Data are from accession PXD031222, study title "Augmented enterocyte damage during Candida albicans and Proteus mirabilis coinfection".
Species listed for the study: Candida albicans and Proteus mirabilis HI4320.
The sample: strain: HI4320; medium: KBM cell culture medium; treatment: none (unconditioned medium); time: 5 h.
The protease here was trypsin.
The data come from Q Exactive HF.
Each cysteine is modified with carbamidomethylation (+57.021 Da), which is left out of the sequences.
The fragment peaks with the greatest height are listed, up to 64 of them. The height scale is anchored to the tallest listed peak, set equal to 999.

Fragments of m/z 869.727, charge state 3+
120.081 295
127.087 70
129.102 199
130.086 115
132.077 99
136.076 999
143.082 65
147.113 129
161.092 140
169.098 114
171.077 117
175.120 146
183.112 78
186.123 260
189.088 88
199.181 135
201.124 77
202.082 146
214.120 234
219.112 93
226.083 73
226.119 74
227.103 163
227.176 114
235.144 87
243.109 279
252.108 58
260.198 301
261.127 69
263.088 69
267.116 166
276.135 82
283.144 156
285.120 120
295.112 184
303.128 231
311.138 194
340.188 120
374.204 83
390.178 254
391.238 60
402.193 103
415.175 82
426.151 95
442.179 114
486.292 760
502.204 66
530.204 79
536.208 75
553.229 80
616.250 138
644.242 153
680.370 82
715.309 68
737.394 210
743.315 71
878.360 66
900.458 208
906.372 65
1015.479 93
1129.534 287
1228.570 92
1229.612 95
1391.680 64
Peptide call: TSNVNQFYMMYVNDYGGHPELK
Reliability: high, 99%
Also possible: none in contention
Modifications: none
Theoretical neutral mass: 2606.1570 Da
Explained intensity: 75%
Backbone bonds with an ion: 12 of 21
Protein match: Chaperone protein PmfD (pmfD, P53520)
Location: 214-235
Taxon: Proteus mirabilis
Measured neutral mass: 2606.159 Da
Order taken from the database: T1-S2, N5-M10, Y11-V12, G17-H18, P19-E20
Assignments: 136.076 = immonium Y, 486.292 = y4, 260.198 = y2, 120.081 = immonium F, 1129.534 = y10, 243.109 = int. NQ, 186.123 = int. NV-CO, 390.178 = int. NQF, 214.120 = int. NV, 303.128 = b3, 737.394 = y7, 900.458 = y8, 129.102 = y1-H2O, 311.138 = int. FY, 295.112 = int. YM, 267.116 = int. YM-CO, 227.103 = int. PE, 283.144 = int. FY-CO, 202.082 = int. SN, 161.092 = a2, 147.113 = y1, 340.188 = int. PEL, 285.120 = b3-H2O, 171.077 = b2-H2O, 130.086 = y1-NH3, 442.179 = int. FYM, 402.193 = b4, 426.151 = int. YMM, 1015.479 = y9, 189.088 = b2, 374.204 = a4, 415.175 = int. YGGH, 680.370 = y6, 276.135 = int. QF, 263.088 = int. MM, 1391.680 = y12, 252.108 = int. GGH